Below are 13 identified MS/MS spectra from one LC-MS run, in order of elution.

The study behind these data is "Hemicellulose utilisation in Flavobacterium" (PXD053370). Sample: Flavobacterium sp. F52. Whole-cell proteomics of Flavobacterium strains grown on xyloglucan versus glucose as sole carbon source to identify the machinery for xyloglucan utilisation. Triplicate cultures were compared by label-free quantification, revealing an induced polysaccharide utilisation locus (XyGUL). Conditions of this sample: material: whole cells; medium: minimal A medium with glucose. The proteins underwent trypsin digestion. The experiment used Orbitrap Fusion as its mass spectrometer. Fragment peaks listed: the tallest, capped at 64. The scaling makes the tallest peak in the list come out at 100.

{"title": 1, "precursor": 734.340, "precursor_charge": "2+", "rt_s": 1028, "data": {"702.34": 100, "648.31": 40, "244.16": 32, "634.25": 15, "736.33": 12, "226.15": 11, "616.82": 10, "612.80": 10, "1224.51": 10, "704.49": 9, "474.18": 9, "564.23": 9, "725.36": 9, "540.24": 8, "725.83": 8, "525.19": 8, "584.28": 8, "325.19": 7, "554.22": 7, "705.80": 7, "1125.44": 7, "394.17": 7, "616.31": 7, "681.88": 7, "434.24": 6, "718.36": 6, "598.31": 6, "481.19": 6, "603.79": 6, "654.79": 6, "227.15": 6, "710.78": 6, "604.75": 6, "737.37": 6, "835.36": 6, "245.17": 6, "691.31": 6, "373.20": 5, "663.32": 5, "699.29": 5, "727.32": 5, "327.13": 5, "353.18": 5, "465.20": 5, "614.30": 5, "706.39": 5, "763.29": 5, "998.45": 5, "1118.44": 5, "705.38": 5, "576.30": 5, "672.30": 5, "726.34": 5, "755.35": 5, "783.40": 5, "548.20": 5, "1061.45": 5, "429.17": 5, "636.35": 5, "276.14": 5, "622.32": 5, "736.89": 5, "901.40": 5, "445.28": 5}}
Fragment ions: 226.15 -> y2-H2O, 244.16 -> y2, 327.13 -> b4-CH4SO, 554.22 -> b10-H2O^2+, 603.79 -> y10-H2O^2+, 612.80 -> y10^2+, 616.31 -> y11-CH4SO^2+, 634.25 -> b6, 648.31 -> y11^2+, 699.29 -> b7-CH4SO, 702.34 -> prec-CH4SO^2+, 705.38 -> y6, 725.83 -> prec-NH3^2+, 763.29 -> b7, 1061.45 -> b10-CH4SO, 1125.44 -> b10, 1224.51 -> b11
Best hit: GDAM(+15.99)KDEQSFVPK (99%)
Modifications: oxidation on M4; Elemental formula: C62H98N16O23S; Bonds covered: 6 of 12

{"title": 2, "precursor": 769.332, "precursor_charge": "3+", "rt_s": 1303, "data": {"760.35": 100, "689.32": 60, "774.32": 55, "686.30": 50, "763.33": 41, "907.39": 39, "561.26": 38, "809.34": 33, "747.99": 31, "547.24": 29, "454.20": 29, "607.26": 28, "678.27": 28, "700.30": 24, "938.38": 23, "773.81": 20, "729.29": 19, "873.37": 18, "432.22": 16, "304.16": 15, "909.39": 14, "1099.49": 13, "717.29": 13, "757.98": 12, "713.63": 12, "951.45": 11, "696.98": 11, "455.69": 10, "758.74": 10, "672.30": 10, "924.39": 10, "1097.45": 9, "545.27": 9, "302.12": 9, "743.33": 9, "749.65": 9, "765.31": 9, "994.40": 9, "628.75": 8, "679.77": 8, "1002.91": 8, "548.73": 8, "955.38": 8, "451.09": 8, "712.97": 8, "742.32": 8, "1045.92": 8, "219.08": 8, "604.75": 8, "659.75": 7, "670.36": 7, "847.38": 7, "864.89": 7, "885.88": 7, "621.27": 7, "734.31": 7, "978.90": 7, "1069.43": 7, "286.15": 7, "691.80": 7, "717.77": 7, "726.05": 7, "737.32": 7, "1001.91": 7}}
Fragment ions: 219.08 -> int M(+15.99)A, 286.15 -> y2-H2O, 304.16 -> y2, 432.22 -> y3, 454.20 -> y7^2+, 547.24 -> y8^2+, 561.26 -> y4, 604.75 -> y9^2+, 607.26 -> b12^2+, 672.30 -> y5-NH3, 678.27 -> y10^2+, 689.32 -> y5, 700.30 -> b13^2+, 743.33 -> y6-NH3, 747.99 -> prec-CH4SO^3+, 760.35 -> y6, 763.33 -> prec-H2O^3+, 773.81 -> b14^2+, 809.34 -> b15^2+, 873.37 -> b16^2+, 907.39 -> y7, 951.45 -> b10, 1001.91 -> b18^2+
Best hit: IGEVHDGAATM(+15.99)DWM(+15.99)AQEQER (90%)
Modifications: oxidation on M11 and oxidation on M14; Elemental formula: C94H144N28O36S2; Bonds covered: 9 of 19

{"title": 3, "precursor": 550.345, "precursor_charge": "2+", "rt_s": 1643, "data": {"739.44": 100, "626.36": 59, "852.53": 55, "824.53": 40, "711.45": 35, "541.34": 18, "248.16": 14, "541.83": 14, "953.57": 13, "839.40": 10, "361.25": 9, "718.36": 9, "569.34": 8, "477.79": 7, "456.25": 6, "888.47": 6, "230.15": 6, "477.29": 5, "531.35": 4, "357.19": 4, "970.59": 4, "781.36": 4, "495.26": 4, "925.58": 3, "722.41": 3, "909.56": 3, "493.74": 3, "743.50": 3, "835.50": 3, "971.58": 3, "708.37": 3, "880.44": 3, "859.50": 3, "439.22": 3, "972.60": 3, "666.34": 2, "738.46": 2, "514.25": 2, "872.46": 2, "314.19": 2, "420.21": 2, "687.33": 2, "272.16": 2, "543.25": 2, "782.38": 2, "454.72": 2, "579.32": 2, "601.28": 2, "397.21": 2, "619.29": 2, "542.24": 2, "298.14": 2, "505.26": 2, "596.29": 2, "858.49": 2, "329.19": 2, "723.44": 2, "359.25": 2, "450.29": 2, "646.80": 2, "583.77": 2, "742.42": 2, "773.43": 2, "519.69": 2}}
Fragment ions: 230.15 -> y2-H2O, 248.16 -> y2, 329.19 -> a3, 357.19 -> b3, 361.25 -> y3, 439.22 -> b4-NH3, 456.25 -> b4, 477.29 -> b9^2+, 531.35 -> y5, 541.34 -> prec-H2O^2+, 541.83 -> prec-NH3^2+, 569.34 -> b5, 626.36 -> b6, 711.45 -> a7, 722.41 -> b7-NH3, 739.44 -> b7, 743.50 -> y7, 824.53 -> a8, 835.50 -> b8-NH3, 852.53 -> b8, 925.58 -> y9-H2O, 953.57 -> b9
Best hit: RAEVLGIITK (99%)
Modifications: none; Elemental formula: C49H90N14O14; Bonds covered: 7 of 9

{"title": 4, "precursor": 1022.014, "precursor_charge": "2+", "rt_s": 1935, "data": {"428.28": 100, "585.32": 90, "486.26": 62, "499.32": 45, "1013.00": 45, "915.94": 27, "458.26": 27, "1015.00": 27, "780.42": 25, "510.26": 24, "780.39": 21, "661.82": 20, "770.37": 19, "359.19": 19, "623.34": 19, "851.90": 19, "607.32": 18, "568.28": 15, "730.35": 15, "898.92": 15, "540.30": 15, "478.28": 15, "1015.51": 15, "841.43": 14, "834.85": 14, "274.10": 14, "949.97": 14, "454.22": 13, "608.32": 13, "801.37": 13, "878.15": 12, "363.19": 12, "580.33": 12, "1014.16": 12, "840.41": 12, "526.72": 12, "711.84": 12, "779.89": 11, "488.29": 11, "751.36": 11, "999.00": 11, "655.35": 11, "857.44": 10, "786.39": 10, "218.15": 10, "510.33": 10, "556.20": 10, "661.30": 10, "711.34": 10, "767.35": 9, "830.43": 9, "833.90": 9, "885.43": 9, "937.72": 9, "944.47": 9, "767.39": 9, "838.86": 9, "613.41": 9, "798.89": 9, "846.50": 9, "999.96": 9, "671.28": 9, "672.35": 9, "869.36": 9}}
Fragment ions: 363.19 -> y3, 478.28 -> b4, 510.26 -> y4, 568.28 -> b9^2+, 607.32 -> b5, 623.34 -> y5, 661.30 -> b11^2+, 767.39 -> b13^2+, 770.37 -> b6, 851.90 -> y14^2+, 885.43 -> b7, 915.94 -> y15^2+, 1013.00 -> prec-H2O^2+
Best hit: VIQHEYDHIEGVLFTDK (99%)
Modifications: none; Elemental formula: C93H139N23O29; Bonds covered: 11 of 16

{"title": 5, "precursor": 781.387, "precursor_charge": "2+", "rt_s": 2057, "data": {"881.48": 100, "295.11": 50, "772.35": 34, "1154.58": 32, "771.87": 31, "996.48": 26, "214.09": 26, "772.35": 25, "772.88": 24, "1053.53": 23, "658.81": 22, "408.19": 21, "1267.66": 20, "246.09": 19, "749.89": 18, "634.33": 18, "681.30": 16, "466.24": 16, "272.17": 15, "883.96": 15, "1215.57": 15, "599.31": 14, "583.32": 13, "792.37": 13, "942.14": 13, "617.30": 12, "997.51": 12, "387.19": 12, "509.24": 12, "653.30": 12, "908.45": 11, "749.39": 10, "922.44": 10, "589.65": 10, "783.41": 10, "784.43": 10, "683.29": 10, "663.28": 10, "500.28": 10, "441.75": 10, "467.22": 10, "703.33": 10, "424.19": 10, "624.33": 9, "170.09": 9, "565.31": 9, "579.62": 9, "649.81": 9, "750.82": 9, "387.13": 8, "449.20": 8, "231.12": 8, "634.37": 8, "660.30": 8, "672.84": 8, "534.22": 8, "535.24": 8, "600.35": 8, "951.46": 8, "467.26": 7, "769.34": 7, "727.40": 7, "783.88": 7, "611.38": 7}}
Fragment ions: 272.17 -> y2, 295.11 -> b2, 387.19 -> int ITGD, 408.19 -> b3, 500.28 -> y4, 509.24 -> b4, 634.33 -> y12^2+, 653.30 -> a6, 663.28 -> b6-H2O, 681.30 -> b6, 727.40 -> y6, 772.88 -> prec-NH3^2+, 784.43 -> y7, 881.48 -> y8, 1053.53 -> y10, 1154.58 -> y11, 1267.66 -> y12
Best hit: FM(+15.99)ITGDPGQVDLPR (99%)
Modifications: oxidation on M2; Elemental formula: C68H108N18O22S; Bonds covered: 8 of 13

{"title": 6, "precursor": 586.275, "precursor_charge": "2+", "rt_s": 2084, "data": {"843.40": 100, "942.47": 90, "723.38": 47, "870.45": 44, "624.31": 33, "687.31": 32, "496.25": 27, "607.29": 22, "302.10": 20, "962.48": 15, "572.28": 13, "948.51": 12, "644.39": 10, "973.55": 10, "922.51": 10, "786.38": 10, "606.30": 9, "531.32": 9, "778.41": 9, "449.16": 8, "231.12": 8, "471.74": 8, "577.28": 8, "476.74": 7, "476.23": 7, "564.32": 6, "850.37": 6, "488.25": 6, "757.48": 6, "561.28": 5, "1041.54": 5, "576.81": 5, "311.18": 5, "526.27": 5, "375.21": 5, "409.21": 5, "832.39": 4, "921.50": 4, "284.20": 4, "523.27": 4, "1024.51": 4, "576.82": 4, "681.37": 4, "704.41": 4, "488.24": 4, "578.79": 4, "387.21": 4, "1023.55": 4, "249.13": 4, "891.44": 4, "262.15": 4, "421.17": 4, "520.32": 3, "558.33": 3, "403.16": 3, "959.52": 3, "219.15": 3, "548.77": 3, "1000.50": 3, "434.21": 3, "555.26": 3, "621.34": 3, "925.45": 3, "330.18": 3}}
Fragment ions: 302.10 -> b3, 421.17 -> a4, 449.16 -> b4, 496.25 -> y3, 561.28 -> int FVQW, 577.28 -> int VQWY, 606.30 -> y4-H2O, 607.29 -> y4-NH3, 624.31 -> y4, 723.38 -> y5, 870.45 -> y6
Best hit: DGEFVQWYK (99%)
Modifications: none; Elemental formula: C56H74N12O16; Bonds covered: 4 of 8

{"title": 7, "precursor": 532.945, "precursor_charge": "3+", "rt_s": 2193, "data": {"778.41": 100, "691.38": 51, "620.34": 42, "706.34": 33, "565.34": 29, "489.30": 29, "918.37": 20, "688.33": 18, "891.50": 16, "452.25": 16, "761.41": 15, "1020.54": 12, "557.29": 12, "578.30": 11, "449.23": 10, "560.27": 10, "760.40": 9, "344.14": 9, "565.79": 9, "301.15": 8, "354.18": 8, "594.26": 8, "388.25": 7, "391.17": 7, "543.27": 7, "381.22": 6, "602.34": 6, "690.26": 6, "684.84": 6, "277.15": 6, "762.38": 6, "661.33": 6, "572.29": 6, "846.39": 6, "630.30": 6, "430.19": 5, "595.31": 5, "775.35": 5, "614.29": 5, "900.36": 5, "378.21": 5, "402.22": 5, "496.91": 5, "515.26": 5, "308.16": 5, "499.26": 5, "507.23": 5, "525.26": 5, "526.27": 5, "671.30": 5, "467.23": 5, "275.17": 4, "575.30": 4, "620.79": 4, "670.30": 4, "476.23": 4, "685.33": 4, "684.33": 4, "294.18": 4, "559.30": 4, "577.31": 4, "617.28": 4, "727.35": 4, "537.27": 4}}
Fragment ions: 275.17 -> y2, 277.15 -> b2, 301.15 -> int TAQ, 378.21 -> b3, 388.25 -> y3, 391.17 -> int SAMT, 449.23 -> b4, 489.30 -> y4, 560.27 -> b5-NH3, 565.79 -> y10-H2O^2+, 602.34 -> y5-H2O, 620.34 -> y5, 688.33 -> b6-H2O, 691.38 -> y6, 706.34 -> b6, 760.40 -> y7-H2O, 778.41 -> y7, 891.50 -> y8, 1020.54 -> y9
Best hit: LYTAQELSAMTLQK (99%)
Modifications: none; Elemental formula: C70H117N17O23S; Bonds covered: 11 of 13

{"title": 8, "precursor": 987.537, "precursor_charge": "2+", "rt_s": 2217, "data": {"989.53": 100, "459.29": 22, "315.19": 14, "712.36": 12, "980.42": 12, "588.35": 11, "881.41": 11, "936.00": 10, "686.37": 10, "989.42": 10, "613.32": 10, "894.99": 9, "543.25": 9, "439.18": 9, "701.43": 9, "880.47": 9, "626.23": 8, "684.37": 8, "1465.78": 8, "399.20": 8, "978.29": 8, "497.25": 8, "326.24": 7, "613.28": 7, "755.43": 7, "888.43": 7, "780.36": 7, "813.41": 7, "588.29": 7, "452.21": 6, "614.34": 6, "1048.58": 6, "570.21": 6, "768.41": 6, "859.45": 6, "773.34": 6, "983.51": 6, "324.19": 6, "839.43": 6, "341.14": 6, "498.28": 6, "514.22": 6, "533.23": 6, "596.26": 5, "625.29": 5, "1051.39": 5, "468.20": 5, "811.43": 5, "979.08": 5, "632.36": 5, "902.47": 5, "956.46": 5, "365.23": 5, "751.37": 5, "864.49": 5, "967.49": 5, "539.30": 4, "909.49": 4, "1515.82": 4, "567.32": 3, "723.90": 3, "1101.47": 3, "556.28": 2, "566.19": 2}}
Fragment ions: 399.20 -> b4, 459.29 -> y4, 514.22 -> b5, 596.26 -> b6-NH3, 712.36 -> b7, 813.41 -> b8, 894.99 -> y16^2+, 983.51 -> b10, 1048.58 -> y9
Best hit: NANVDVVTIGQYLQPSKK (99%)
Modifications: none; Elemental formula: C87H144N24O28; Bonds covered: 8 of 17

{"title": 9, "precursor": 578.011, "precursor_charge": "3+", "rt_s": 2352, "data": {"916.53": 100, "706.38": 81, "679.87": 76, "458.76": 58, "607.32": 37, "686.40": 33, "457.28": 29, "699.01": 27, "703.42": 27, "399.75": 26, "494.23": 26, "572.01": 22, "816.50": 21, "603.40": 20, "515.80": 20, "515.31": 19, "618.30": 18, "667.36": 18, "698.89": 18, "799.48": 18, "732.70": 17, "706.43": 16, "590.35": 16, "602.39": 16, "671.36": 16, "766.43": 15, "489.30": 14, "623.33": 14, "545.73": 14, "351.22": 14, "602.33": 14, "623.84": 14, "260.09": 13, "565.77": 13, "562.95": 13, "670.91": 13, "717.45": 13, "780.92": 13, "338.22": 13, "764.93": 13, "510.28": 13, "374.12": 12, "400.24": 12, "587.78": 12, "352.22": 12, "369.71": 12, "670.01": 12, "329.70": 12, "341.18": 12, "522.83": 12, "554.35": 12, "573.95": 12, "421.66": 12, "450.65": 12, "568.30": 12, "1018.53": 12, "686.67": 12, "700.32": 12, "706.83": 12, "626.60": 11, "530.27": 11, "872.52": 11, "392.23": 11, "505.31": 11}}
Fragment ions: 352.22 -> b6^2+, 399.75 -> b7-H2O^2+, 400.24 -> b7-NH3^2+, 457.28 -> b8^2+, 458.76 -> y8^2+, 494.23 -> y4, 505.31 -> b9-NH3^2+, 515.31 -> y9^2+, 554.35 -> b10-H2O^2+, 572.01 -> prec-H2O^3+, 607.32 -> y5, 686.40 -> b6-NH3, 703.42 -> b6, 706.38 -> y6, 799.48 -> b7-NH3, 816.50 -> b7, 916.53 -> y8
Best hit: QHKPIVIPIVIDGFR (90%)
Modifications: none; Elemental formula: C82H134N22O19; Bonds covered: 6 of 14

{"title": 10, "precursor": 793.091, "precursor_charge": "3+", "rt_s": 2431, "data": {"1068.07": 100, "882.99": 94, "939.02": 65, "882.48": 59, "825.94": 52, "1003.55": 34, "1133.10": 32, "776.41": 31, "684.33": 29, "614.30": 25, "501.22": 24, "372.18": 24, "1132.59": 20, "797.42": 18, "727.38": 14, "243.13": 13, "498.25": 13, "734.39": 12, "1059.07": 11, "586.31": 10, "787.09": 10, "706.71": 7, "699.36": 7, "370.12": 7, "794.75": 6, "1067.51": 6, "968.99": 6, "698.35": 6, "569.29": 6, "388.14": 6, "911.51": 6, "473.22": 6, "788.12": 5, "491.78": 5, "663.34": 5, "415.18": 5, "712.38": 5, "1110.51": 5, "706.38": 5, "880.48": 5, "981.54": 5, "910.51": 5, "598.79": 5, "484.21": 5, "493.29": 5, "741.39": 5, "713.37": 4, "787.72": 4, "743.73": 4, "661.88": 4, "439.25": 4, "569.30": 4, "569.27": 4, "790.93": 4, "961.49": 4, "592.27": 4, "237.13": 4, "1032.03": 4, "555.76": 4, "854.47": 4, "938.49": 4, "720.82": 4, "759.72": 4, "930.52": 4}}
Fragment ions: 243.13 -> b2, 370.12 -> int EEE-H2O, 372.18 -> b3, 388.14 -> int EEE, 415.18 -> int PTSE, 491.78 -> b8^2+, 498.25 -> y4, 501.22 -> b4, 586.31 -> a5, 614.30 -> b5, 684.33 -> y5, 698.35 -> y12^2+, 712.38 -> y18^3+, 727.38 -> b6, 734.39 -> b13^2+, 776.41 -> y13^2+, 787.09 -> prec-H2O^3+, 790.93 -> b14^2+, 797.42 -> y6, 825.94 -> y14^2+, 882.48 -> y15^2+, 882.99 -> y15^2+ 13C, 910.51 -> y7, 930.52 -> y16-NH3^2+, 939.02 -> y16^2+, 981.54 -> y8, 1003.55 -> y17^2+, 1059.07 -> y18-H2O^2+, 1068.07 -> y18^2+, 1132.59 -> y19^2+, 1133.10 -> y19^2+ 13C
Best hit: LEEELIVRPTSEAIIWSTYK (99%)
Modifications: none; Elemental formula: C109H173N25O34; Bonds covered: 13 of 19

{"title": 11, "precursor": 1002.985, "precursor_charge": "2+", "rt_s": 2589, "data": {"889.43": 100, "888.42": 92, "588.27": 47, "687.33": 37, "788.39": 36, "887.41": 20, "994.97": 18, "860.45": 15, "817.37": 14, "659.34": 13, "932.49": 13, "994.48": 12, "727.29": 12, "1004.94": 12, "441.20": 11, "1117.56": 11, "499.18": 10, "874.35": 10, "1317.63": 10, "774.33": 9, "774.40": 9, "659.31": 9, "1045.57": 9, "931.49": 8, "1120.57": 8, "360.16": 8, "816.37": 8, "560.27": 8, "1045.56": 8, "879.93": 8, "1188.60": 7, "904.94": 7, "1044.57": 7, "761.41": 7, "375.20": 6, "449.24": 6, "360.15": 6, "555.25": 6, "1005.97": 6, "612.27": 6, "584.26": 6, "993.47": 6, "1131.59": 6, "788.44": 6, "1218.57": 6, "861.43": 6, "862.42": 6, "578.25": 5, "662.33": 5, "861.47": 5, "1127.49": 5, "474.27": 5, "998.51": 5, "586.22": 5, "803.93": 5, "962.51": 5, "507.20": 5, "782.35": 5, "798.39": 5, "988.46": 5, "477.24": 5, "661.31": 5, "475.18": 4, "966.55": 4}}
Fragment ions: 375.20 -> y3, 474.27 -> y4, 499.18 -> b4, 612.27 -> b5, 727.29 -> b6, 860.45 -> y8, 874.35 -> b7, 931.49 -> y9, 994.48 -> prec-NH3^2+, 994.97 -> prec-NH3^2+ 13C, 1044.57 -> y10, 1045.57 -> y10 13C, 1127.49 -> b10-H2O, 1131.59 -> y11
Best hit: GYDYLDFSLATDGLVAER (90%)
Modifications: none; Elemental formula: C90H133N21O31; Bonds covered: 9 of 17

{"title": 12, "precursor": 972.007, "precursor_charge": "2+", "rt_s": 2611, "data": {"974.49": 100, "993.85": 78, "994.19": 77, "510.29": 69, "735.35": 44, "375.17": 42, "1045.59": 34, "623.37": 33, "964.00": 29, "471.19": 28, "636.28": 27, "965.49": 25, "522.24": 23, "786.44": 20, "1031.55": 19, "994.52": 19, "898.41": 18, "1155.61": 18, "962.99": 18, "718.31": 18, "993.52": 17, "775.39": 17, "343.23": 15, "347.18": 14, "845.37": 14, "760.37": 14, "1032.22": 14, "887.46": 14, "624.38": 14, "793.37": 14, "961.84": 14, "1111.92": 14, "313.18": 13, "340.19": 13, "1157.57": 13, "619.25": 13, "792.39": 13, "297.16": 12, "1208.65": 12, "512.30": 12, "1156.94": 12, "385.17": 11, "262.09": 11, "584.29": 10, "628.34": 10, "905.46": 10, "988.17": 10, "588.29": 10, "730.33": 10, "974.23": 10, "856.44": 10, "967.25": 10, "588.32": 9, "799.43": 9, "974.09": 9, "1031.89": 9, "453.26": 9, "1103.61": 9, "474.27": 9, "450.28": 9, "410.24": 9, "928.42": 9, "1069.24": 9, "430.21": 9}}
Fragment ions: 262.09 -> b2, 343.23 -> y3, 347.18 -> a3, 375.17 -> b3, 474.27 -> int LFNV, 522.24 -> b4, 619.25 -> b5-NH3, 636.28 -> b5, 735.35 -> b6, 898.41 -> b7, 962.99 -> prec-H2O^2+, 1045.59 -> y9, 1208.65 -> y10
Best hit: M(+15.99)NLFNVYPLYDITPVK (90%)
Modifications: oxidation on M1; Elemental formula: C92H139N19O25S; Bonds covered: 7 of 15

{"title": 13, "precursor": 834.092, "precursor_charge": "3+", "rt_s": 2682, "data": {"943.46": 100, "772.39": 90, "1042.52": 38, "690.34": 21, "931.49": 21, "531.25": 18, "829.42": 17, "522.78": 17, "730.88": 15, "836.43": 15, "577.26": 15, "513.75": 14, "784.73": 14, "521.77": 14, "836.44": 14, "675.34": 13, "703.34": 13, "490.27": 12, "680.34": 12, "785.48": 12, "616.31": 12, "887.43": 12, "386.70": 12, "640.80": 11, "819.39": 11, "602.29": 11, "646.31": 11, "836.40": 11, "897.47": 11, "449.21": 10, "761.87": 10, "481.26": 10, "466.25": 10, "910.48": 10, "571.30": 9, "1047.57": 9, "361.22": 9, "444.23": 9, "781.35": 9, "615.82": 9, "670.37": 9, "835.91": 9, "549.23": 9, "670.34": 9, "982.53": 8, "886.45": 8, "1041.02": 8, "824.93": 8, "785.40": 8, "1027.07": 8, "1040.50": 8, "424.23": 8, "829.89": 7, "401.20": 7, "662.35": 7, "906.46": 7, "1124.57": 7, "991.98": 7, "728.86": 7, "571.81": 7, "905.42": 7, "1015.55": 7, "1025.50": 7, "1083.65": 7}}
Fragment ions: 361.22 -> y3, 386.70 -> y7^2+, 449.21 -> b4, 490.27 -> y4, 521.77 -> y10^2+, 571.30 -> y11^2+, 577.26 -> b5, 662.35 -> a6, 675.34 -> y6, 690.34 -> b6, 728.86 -> y14^2+, 772.39 -> y7, 785.40 -> y15^2+, 886.45 -> y8, 897.47 -> y18-NH3^2+, 931.49 -> b9, 943.46 -> y9, 1025.50 -> y10-NH3, 1042.52 -> y10, 1124.57 -> y11-NH3
Best hit: FTAEQIAGILEGEVVGNPNAEVSR (99%)
Modifications: none; Elemental formula: C108H174N30O38; Bonds covered: 13 of 23